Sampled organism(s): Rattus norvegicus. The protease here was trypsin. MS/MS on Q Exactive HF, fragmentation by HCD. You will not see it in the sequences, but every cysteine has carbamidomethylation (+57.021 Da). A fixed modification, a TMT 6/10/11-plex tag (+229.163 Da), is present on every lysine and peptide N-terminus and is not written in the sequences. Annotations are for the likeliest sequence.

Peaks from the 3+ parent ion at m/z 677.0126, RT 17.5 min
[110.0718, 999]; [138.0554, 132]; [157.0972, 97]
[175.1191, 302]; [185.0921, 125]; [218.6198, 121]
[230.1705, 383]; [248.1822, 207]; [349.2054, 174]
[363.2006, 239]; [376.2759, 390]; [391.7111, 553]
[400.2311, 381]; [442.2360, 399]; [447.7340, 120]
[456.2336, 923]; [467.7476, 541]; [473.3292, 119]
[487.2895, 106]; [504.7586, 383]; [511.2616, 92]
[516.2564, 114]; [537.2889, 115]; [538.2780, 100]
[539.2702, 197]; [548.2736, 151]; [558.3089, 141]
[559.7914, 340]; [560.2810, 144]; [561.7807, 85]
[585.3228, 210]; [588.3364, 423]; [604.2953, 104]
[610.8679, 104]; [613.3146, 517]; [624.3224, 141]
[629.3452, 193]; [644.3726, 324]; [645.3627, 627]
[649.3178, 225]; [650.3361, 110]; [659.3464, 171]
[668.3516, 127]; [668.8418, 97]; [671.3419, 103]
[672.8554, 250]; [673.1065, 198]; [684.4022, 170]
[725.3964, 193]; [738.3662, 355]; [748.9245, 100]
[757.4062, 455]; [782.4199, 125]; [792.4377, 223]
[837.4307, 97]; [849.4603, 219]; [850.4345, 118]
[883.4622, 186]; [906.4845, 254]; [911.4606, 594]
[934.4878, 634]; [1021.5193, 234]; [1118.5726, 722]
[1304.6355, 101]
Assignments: 110.0718 (imm(H)), 157.0972 (internal-PS-CO), 175.1191 (y1), 185.0921 (internal-PS), 230.1705 (tag ion), 363.2006 (b4 2+), 391.7111 (b5 2+), 400.2311 (y3), 456.2336 (b6 2+), 467.7476 (y8 2+), 487.2895 (b2), 504.7586 (b7 2+), 511.2616 (y9 2+), 537.2889 (y4), 539.2702 (b8-H2O 2+), 548.2736 (b8 2+), 559.7914 (y10 2+), 588.3364 (b3), 624.3224 (y5), 671.3419 (prec-NH3 3+), 725.3964 (b4), 738.3662 (y6), 782.4199 (b5), 837.4307 (y7), 883.4622 (a6), 911.4606 (b6), 934.4878 (y8), 1021.5193 (y9), 1118.5726 (y10), 1304.6355 (y12)
Matches:
- WATHGEPSPVNSHPQR	very high
Modified residues: only the fixed ones; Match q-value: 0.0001; Neutral mass: 2028.016 Da; Order taken from the database: W1-A2, P14-Q15